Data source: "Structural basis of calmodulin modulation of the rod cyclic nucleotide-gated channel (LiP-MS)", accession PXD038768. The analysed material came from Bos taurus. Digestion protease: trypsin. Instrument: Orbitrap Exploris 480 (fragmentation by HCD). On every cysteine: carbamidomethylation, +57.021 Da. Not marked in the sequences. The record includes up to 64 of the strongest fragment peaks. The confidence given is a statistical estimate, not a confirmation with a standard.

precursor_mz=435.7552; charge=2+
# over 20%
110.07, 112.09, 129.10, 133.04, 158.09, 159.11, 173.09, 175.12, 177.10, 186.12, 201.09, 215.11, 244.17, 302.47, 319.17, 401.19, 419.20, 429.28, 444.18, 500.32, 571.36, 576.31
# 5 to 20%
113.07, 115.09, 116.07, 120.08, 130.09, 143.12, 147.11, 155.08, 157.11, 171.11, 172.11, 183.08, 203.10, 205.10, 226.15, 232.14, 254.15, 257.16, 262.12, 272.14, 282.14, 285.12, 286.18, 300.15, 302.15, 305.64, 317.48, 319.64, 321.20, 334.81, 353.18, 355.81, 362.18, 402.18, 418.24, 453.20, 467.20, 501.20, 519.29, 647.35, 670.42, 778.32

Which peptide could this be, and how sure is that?
* EAVAAGKPK [near certain, 99%]

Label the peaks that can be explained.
[(147.11, "y_1"), (244.17, "y_2"), (429.28, "y_4"), (500.32, "y_5"), (571.36, "y_6"), (286.18, "y_6^2"), (670.42, "y_7"), (201.09, "b_2"), (300.15, "b_3"), (129.10, "y_1-H2O"), (130.09, "y_1-NH3"), (226.15, "y_2-H2O"), (183.08, "b_2-H2O"), (282.14, "b_3-H2O"), (353.18, "b_4-H2O"), (173.09, "a_2"), (257.16, "int AGK")]

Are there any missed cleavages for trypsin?
No.

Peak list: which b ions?
b2 and b3.

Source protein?
Microtubule associated protein 1B (MAP1B, A0A3Q1MTY6), residues 769 to 777.